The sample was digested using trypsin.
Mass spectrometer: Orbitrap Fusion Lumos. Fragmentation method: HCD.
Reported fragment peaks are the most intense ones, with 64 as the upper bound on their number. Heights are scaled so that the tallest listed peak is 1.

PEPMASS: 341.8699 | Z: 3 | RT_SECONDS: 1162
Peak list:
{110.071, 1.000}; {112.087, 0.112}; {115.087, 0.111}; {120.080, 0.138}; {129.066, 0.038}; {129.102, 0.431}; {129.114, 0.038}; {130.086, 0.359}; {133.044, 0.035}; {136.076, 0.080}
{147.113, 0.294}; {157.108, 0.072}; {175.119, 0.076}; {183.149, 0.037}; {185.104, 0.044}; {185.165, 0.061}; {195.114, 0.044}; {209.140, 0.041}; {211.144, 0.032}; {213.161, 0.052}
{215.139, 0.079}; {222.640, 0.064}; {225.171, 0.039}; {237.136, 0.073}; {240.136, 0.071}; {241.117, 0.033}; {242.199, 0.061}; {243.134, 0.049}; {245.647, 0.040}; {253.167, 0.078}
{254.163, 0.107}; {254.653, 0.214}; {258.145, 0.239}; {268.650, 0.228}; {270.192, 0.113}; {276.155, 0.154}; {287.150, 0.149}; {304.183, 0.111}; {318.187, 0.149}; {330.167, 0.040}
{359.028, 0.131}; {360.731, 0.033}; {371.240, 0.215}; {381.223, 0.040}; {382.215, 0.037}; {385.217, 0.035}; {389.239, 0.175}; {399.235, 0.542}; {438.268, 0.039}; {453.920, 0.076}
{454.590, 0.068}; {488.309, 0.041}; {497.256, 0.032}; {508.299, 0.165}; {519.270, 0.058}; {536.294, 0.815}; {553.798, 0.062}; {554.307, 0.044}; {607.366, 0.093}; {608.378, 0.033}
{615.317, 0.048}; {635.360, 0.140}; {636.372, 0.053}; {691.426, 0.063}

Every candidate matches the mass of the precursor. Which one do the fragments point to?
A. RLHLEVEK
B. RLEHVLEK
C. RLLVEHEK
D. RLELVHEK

Answer: B
Matches among the b and y ions: 3 for A, 10 for B, 3 for C and 4 for D.

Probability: 99%
Marked peaks:
110.07  immonium H
112.09  immonium R-NH3
129.10  y1-H2O
129.11  a1
130.09  y1-NH3
147.11  y1
185.17  internal VL-CO
209.14  internal HV-CO
213.16  internal VL
215.14  internal LE-CO
237.14  internal HV
242.20  a2
243.13  internal LE
253.17  b2-NH3
258.15  y2-H2O
268.65  b4^2
270.19  b2
276.16  y2
304.18  y5-H2O^2
318.19  b5^2
371.24  a3
381.22  b3-H2O
389.24  y3
399.24  b3
488.31  y4
508.30  a4
519.27  b4-NH3
536.29  b4
607.37  a5
635.36  b5